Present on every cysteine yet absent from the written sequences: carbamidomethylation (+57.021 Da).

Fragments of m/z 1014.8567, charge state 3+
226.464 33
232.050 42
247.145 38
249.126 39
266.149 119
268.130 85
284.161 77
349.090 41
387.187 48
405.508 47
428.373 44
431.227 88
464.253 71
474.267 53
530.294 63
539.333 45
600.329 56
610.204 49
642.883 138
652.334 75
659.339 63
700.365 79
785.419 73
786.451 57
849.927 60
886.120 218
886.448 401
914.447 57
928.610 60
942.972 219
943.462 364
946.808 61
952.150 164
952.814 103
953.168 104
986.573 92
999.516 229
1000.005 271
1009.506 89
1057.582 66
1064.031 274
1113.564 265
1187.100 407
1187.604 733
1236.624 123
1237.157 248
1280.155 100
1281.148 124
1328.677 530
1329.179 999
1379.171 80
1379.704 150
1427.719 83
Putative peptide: TSPTPSVFVELGEEELEAVTARPEAVER
Conf.: very high, 99%
Chemical formula: C132H212N34O48; Calculated mass: 3041.5193 Da; Share of listed intensity explained: 63%; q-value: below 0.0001; Protein match: Bcl-2-like protein 13 (Bcl2l13, P59017); Position in protein: 342-369; Measured neutral mass: 3041.548 Da; Residues the ladder does not order: T1-S2, P3-T4, E15-T20, A21-R22, P23-E24, A25-R28
Assigned peaks:
226.464 33 ?
232.050 42 ?
247.145 38 ?
249.126 39 ?
266.149 119 int(PSV-H2O)
268.130 85 b3-H2O
284.161 77 int(PSV)
349.090 41 ?
387.187 48 b4
405.508 47 ?
428.373 44 ?
431.227 88 int(PSVF)
464.253 71 y8(2+)
474.267 53 y4
530.294 63 int(PSVFV)
539.333 45 ?
600.329 56 ?
610.204 49 ?
642.883 138 ?
652.334 75 b7-H2O
659.339 63 int(PSVFVE)
700.365 79 y6
785.419 73 y14(2+)
786.451 57 ?
849.927 60 y15(2+)
886.120 218 ?
886.448 401 ?
914.447 57 y16(2+)
928.610 60 ?
942.972 219 y17(2+)
943.462 364 ?
946.808 61 ?
952.150 164 y26(3+)
952.814 103 ?
953.168 104 ?
986.573 92 ?
999.516 229 y18(2+)
1000.005 271 ?
1009.506 89 ?
1057.582 66 ?
1064.031 274 y19(2+)
1113.564 265 y20(2+)
1187.100 407 y21(2+)
1187.604 733 y21(2+) 13C
1236.624 123 y22(2+)
1237.157 248 ?
1280.155 100 y23(2+)
1281.148 124 ?
1328.677 530 y24(2+)
1329.179 999 y24(2+) 13C
1379.171 80 ?
1379.704 150 ?
1427.719 83 y26(2+)

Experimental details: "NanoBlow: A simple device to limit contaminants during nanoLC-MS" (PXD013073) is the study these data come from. Derived from Mus musculus. Experimental condition: material: brain tryptic digest; dose: 100 ng peptide injected. The digestion used trypsin. Tandem mass spectra were obtained on Q Exactive by means of HCD fragmentation.